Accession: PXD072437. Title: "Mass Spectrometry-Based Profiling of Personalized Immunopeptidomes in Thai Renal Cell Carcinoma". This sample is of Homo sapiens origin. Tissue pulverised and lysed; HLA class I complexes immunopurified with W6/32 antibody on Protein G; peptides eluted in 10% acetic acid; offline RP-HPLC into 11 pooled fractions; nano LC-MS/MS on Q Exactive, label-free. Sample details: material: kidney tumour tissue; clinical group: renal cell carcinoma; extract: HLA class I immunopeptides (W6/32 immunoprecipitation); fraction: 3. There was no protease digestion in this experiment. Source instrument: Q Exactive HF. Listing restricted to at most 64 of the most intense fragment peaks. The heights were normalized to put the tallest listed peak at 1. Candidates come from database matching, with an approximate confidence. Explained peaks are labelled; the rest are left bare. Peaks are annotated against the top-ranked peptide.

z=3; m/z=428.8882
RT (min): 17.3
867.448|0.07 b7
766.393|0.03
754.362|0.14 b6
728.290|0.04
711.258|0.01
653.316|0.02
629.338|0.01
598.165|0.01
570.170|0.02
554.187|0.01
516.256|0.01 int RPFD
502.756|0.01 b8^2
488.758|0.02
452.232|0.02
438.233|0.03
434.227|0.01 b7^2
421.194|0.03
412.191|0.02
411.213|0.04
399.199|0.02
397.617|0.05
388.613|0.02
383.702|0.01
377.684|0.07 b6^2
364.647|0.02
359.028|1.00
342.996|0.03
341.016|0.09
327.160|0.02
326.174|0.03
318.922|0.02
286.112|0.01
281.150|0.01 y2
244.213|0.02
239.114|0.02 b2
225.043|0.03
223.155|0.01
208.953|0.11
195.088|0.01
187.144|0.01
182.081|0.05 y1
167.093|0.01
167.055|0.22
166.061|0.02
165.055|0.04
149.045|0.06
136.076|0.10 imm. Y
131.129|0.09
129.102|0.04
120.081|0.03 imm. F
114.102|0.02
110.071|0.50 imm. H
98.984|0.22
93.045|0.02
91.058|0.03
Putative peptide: THRPFDIHVY - 99%
Modified residues: none
Elemental formula: C60H85N17O15
Matched intensity: 29%
Bond coverage: 5 of 9
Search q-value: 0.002
Source protein: Low-density lipoprotein receptor-related protein 2 (LRP2, P98164)
Location: 3448-3457
Protein's organism: Homo sapiens